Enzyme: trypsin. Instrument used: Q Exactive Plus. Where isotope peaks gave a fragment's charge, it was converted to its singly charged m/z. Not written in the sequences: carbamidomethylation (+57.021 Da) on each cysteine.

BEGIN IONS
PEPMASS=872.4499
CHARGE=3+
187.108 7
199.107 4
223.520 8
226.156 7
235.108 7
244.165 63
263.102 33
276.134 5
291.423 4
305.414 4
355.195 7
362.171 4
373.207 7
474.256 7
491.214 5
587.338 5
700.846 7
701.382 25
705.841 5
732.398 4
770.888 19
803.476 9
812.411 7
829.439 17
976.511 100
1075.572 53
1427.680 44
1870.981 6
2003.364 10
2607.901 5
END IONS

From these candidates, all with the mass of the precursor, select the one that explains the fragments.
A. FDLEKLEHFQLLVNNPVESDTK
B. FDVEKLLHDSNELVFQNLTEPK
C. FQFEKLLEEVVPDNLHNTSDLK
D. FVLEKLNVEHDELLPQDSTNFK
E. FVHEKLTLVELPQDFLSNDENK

Result: B, FDVEKLLHDSNELVFQNLTEPK. The b and y ions that match come to 1 for A, 15 for B, 1 for C, 0 for D and 0 for E.

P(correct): 99%
Peak annotations: 244.165 = y2, 373.207 = y3, 187.108 = y3²⁺, 474.256 = y4, 587.338 = y5, 701.382 = y6, 829.439 = y7, 976.511 = y8, 1075.572 = y9, 263.102 = b2, 362.171 = b3, 491.214 = b4, 732.398 = b6, 1427.680 = b12, 770.888 = b13²⁺, 226.156 = y2-H2O, 355.195 = y3-H2O, 812.411 = y7-NH3, 235.108 = a2, 276.134 = internal FQ